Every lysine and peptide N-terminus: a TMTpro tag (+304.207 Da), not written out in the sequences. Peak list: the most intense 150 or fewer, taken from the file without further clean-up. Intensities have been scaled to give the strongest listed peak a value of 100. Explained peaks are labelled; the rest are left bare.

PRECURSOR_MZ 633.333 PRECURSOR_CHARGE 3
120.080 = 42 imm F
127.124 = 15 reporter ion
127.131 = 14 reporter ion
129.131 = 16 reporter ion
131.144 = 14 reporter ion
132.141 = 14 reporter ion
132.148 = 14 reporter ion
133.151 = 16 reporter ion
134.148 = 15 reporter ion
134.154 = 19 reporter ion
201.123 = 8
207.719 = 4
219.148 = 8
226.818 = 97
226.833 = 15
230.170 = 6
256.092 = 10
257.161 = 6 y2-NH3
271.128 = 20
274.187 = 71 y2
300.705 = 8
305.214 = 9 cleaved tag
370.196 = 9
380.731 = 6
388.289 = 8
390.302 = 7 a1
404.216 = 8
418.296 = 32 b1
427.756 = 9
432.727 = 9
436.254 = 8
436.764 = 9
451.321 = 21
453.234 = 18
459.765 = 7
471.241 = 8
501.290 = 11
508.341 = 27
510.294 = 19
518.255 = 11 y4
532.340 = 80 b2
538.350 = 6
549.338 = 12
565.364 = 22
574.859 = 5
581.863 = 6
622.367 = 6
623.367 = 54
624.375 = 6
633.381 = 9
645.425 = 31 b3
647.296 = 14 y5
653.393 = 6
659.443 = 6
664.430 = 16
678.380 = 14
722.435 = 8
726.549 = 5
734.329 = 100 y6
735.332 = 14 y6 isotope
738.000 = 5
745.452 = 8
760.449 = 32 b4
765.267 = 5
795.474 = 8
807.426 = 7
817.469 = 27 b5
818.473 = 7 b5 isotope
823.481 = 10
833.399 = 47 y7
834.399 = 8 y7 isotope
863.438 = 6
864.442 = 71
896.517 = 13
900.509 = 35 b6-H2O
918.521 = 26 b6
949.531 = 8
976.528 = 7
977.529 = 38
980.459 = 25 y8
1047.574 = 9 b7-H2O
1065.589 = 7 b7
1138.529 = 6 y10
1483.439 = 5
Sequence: INLN[Deamidated]GTFVSEEDVR - secure, 99%
Modifications: deamidation on N4
Formula: C76[13C]7H133N19[15N]2O29
Explained intensity: 52%
Backbone bonds with an ion: 11 of 13
Protein: Biopolymer transporter ExbD (AZI86_08885, A0A150WSD0)
Organism: Bdellovibrio bacteriovorus
Precursor neutral mass: 1896.977 Da
Order not shown by the fragments: E11-D12, V13-R14

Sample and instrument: Proteins were subjected to digestion with trypsin. The instrument was Orbitrap Fusion Lumos.